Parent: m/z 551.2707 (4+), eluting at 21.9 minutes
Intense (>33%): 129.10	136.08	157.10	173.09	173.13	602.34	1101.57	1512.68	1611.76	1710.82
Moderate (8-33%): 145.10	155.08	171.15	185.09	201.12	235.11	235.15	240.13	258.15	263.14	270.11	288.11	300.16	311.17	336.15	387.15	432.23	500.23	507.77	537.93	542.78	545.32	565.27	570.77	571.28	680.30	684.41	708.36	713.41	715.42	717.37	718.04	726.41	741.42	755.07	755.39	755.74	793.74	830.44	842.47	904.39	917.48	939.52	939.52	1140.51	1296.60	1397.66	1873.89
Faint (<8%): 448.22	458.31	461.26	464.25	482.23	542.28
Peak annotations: 565.27: y5, 680.30: y6 +D, 904.39: y8 +SH, 1140.51: y10 +HV, 570.77: y10++, 1397.66: y13 +TGV, 1512.68: y14 +D, 1611.76: y15 +V, 537.93: y15+++, 1710.82: y16 +V, 1873.89: y17 +Y, 157.10: b2 +GV, 258.15: b3 +T, 311.17: b4-H2O, 129.10: a2, 145.10: TA-CO internal, 155.08: TA-H2O internal, 173.09: TA internal, 173.13: VT-CO internal, 201.12: VT internal, 235.11: AY internal, 263.14: YV internal, 136.08: Imm-Y
Rank 1: GVTAYVVDTGVHVSHDEFGGR
Confidence: 99%
Theoretical neutral mass: 2201.0501 Da
Mass error: +1.6 ppm
Explained intensity: 51%
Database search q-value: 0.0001
Neutral mass: 2201.054 Da

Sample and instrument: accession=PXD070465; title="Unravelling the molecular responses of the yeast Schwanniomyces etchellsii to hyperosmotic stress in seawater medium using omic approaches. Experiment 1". The sample: organism: Schwanniomyces etchellsii; strain: CECT 11406; material: yeast cells. Digestion: trypsin. Spectra from TripleTOF 6600+.